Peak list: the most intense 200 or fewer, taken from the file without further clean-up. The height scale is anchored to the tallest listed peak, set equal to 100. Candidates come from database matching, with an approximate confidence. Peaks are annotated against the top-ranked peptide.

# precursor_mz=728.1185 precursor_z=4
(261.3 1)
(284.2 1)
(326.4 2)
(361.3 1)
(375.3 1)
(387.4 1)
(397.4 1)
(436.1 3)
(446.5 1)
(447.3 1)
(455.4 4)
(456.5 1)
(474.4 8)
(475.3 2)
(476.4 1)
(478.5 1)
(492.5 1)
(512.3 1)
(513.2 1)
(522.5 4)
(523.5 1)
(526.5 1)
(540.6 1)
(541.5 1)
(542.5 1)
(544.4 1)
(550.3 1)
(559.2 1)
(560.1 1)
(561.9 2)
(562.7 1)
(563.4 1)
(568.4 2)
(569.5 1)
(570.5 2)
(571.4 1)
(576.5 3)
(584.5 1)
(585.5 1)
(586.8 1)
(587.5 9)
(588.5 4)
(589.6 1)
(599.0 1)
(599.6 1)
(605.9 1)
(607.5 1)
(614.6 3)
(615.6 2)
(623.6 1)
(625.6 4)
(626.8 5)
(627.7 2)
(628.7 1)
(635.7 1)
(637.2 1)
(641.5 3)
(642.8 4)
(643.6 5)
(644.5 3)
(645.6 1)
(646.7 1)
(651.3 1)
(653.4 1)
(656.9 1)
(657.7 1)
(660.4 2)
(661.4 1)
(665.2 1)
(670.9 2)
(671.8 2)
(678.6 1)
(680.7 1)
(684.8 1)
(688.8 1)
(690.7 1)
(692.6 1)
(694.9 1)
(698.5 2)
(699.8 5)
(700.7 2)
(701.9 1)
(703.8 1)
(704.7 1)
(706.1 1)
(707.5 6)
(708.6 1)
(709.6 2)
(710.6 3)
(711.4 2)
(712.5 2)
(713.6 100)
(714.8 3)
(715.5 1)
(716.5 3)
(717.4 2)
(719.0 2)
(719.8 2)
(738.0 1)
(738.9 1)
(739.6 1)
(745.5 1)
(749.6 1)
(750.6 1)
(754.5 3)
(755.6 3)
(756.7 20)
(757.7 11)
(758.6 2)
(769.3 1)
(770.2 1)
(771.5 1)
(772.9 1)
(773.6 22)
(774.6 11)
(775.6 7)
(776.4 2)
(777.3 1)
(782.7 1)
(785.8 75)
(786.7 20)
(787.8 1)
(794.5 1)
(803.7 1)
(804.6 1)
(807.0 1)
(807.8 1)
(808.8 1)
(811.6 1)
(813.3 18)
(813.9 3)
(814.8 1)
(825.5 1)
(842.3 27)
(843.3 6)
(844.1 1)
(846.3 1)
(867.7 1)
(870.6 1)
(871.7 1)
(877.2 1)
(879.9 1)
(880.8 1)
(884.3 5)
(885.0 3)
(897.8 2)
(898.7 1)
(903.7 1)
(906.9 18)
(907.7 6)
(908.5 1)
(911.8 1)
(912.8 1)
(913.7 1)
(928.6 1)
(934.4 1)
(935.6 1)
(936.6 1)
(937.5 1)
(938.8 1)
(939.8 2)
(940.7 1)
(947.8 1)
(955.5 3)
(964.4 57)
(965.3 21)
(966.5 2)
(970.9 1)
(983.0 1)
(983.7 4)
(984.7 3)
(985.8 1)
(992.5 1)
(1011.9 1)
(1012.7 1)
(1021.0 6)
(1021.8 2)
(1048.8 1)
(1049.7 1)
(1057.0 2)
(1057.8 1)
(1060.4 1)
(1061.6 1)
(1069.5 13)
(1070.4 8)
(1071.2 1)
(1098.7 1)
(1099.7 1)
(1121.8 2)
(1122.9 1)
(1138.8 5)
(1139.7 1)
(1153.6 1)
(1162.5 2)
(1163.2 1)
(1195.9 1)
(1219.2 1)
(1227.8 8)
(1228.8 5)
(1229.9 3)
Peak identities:
  522.5 y4
  785.8 y13++
  842.3 y14++ +I
  906.9 y15++ +E
  964.4 y16++ +D
  1069.5 y18++ +PI
  1162.5 y20++ +GE
  474.4 b4
  587.5 b5 +I
  773.6 b7 +GE
  983.7 b9 +PI
  1227.8 b11 +DE
  570.5 b5-NH3
  755.6 b7-H2O
  475.3 b4 isotope
  523.5 y4 isotope
  571.4 b5-NH3 isotope
  588.5 b5 isotope
  774.6 b7 isotope
  984.7 b9 isotope
  1228.8 b11 isotope
Match: IM(+15.99)NVIGEPIDEIGDFVTDHYLPIHR
Posterior probability: 0.99
Molecular formula: C131H201N33O40S; Monoisotopic mass: 2908.4429 Da; Backbone bonds with an ion: 8 of 24; Neutral mass: 2908.445 Da

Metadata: The biological source of the sample is Selaginella moellendorffii. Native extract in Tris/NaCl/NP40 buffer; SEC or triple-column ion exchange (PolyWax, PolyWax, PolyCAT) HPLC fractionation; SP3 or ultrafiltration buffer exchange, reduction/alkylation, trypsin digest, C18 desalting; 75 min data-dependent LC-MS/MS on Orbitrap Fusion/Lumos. The digestion used trypsin. Run on Orbitrap Fusion Lumos. Fragments were measured at unit resolution, so match them within 0.5 m/z.